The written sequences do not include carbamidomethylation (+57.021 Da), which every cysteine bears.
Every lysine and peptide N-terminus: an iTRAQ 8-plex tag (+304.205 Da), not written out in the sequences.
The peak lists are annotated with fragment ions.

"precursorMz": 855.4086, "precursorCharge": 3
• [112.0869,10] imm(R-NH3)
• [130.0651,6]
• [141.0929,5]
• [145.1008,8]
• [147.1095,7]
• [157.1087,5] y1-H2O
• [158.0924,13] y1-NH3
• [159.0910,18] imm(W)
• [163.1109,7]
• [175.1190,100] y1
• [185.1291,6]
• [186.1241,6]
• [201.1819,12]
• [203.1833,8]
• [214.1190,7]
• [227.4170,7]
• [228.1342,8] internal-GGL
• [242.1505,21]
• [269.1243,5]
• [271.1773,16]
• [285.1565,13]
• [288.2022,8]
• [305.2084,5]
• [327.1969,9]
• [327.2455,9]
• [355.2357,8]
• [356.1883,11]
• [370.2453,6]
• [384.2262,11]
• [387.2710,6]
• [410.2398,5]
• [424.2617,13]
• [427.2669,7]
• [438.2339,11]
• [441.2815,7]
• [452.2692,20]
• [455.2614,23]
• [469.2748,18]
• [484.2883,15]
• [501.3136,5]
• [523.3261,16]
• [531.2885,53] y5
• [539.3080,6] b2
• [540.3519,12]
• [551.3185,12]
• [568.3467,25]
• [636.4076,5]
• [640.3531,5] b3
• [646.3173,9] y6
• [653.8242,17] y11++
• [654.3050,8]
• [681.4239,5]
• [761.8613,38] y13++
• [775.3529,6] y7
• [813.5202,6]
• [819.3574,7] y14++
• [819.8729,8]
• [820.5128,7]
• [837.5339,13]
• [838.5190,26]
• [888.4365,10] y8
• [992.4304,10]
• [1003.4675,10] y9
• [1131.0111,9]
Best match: FSTWTN(+0.98)SEFRDLEDGGLER
Chance of being right: 0.95
Chemical formula: C105[13C]7H166N29[15N]O39; Calculated mass: 2563.2134 Da; Precursor error: -3.7 ppm; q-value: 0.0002; Observed mass: 2563.204 Da; Residues the ladder does not order: F1-S2, W4-T5, S7-E8, F9-R10, G15-E18

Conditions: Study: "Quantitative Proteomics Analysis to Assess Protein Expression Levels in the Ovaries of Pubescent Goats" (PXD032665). Organism(s): Capra hircus. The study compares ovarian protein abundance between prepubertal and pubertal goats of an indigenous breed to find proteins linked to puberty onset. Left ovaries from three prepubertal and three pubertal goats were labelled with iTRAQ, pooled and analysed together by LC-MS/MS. Sample conditions: strain: Anhui white goat; material: ovary; itraq mix: prepubertal and pubertal ovaries. The peptides result from digestion with trypsin. Spectra were acquired on Q Exactive HF.